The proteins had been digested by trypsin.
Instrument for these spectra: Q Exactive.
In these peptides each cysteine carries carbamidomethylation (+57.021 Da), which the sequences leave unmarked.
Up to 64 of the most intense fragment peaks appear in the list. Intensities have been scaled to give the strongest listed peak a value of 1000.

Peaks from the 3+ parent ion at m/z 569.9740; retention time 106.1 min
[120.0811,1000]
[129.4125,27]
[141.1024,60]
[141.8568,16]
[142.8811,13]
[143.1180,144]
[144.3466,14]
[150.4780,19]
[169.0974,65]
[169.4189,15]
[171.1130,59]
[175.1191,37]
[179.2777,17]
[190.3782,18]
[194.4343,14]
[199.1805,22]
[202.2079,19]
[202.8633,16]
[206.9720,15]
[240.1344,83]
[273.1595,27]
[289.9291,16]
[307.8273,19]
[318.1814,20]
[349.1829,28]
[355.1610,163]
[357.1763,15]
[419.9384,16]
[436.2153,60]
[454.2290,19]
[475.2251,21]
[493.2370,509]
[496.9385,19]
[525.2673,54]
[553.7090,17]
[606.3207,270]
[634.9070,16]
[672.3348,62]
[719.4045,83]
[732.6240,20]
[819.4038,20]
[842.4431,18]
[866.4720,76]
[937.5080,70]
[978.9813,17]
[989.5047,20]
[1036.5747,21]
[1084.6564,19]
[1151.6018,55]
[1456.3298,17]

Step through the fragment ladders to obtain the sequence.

For precursor m/z 569.9740 and charge 3+: neutral mass 1706.900 Da.

y series, read from the C-terminus, starting from water plus a proton (19.018):
y1 175.1191: +156.1013 = R
y3 349.1829: +174.0638 = possibly S + S
y4 436.2153: +87.0324 = S
y5 493.2370: +57.0217 = G
y6 606.3207: +113.0837 = L/I
y7 719.4045: +113.0838 = L/I
y8 866.4720: +147.0675 = F
y9 937.5080: +71.0360 = A
y10 1036.5747: +99.0667 = V
y11 1151.6018: +115.0271 = D
What is left from the last y ion to MH+: 556.31 = unidentified residues

b series, read from the N-terminus, starting from a proton (1.007):
b2 171.1130: +170.1057 = a mass that would fit A + V, or G + L/I
b3 318.1814: +147.0684 = F
b? 672.3348: +354.1534 = unidentified residues
b? 842.4431: +170.1083 = a mass that would fit A + V, or G + L/I
b? 989.5047: +147.0616 = F

From b 318.1814, y 1151.6018 and the neutral mass: 239.13 = unidentified residues

Combined: {170.1057}F{239.13}DVAFLLGS{174.0638}R. These steps give only the mass of each gap. I and L are not distinguished.

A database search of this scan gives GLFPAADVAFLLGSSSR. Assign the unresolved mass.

Gap 170.1057 -> GL (170.106)
Gap 239.13 -> PAA (239.127)
Gap 174.0638 -> SS (174.064)
Calculated mass 1706.899 Da; observed 1706.900 Da.

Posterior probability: 99%
Explained peaks: 120.0811 -> imm(F), 141.1024 -> int(PA-CO), 143.1180 -> a2, 169.0974 -> int(PA), 171.1130 -> b2, 175.1191 -> y1, 240.1344 -> int(PAA), 318.1814 -> b3, 349.1829 -> y3, 355.1610 -> int(PAAD), 357.1763 -> int(AADV), 436.2153 -> y4, 454.2290 -> int(PAADV), 475.2251 -> y5-H2O, 493.2370 -> y5, 525.2673 -> int(PAADVA), 606.3207 -> y6, 672.3348 -> b7, 719.4045 -> y7, 842.4431 -> b9, 866.4720 -> y8, 937.5080 -> y9, 989.5047 -> b10, 1036.5747 -> y10, 1151.6018 -> y11